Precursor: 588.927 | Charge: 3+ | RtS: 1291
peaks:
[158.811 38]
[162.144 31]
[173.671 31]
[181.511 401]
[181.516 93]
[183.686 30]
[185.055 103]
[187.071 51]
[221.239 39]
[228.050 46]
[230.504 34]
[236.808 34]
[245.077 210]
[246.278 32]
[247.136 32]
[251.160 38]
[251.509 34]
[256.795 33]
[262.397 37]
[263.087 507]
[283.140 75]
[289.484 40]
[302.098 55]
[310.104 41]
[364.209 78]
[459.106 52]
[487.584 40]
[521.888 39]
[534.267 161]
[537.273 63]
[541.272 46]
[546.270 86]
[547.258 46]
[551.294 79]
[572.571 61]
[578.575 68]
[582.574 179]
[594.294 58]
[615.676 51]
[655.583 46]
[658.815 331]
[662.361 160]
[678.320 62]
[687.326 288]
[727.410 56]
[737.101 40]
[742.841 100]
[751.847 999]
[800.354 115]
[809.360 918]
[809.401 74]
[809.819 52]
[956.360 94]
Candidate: RDVYKPGQEGGEGEDE, 99%
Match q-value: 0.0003 | Organism: Chlamydomonas reinhardtii | Neutral mass: 1763.759 Da
Explained peaks: 187.071 is int(EG) | 245.077 is y2-H2O | 263.087 is y2 | 283.140 is int(PGQ) | 302.098 is int(GED) | 534.267 is b4 | 537.273 is b9^2 | 594.294 is b11^2 | 658.815 is b12^2 | 662.361 is b5 | 678.320 is b13-H2O^2 | 687.326 is b13^2 | 742.841 is b14-H2O^2 | 751.847 is b14^2 | 800.354 is b15-H2O^2 | 809.360 is b15^2

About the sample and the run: organism=Chlamydomonas reinhardtii. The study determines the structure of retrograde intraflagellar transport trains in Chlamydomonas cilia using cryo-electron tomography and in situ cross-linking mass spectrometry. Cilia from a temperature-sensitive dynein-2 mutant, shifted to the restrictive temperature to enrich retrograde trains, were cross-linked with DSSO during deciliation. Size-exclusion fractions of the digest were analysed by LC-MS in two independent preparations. Sample conditions: strain: CC-4422 (dhc1b-3, mt+); genotype: dhc1b-3 temperature-sensitive dynein-2 heavy chain mutant; material: cilia; treatment: 34 °C for 10 hours, in situ DSSO cross-linking; medium: Tris-acetate-phosphate (TAP); extract: DSSO cross-linked peptides, size exclusion chromatography fraction; fraction: SEC B12. Digestion of the proteins employed trypsin. Instrument: Orbitrap Eclipse.